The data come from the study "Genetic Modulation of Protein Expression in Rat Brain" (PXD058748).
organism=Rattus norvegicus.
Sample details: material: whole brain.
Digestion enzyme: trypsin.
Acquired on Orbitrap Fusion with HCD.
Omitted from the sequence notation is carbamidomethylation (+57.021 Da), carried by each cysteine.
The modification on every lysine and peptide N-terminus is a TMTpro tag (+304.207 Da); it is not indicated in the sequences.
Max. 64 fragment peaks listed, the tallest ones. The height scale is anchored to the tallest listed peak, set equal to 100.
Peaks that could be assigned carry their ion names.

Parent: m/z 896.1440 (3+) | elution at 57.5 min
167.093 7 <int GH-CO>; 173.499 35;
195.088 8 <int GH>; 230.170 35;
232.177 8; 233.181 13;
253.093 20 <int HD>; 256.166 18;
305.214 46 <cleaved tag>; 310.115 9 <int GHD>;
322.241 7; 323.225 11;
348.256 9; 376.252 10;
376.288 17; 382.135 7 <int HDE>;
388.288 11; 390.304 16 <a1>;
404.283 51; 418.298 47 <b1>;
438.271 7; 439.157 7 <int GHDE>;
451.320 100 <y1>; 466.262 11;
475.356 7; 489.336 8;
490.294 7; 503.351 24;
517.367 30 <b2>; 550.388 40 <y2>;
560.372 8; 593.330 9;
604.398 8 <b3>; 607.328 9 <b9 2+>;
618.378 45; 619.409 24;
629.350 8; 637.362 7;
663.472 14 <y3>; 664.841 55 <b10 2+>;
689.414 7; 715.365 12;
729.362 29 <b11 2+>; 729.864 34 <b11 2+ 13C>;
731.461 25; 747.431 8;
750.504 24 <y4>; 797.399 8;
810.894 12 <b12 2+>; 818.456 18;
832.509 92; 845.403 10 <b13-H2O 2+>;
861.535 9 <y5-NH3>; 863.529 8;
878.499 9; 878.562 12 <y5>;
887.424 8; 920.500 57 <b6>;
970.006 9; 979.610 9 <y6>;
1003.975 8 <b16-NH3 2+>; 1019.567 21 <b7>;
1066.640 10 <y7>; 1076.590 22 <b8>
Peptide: IVSSNDVGHDEYSTQSLVK
Conf.: secure, 99%
Molecular formula: C104[13C]14H190N26[15N]4O40 | Error: -0.2 ppm | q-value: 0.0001 | Protein match: Spectrin beta chain (Sptbn1, A6JQC5) | Protein positions: 766-784 | Order not shown by the fragments: S4-D6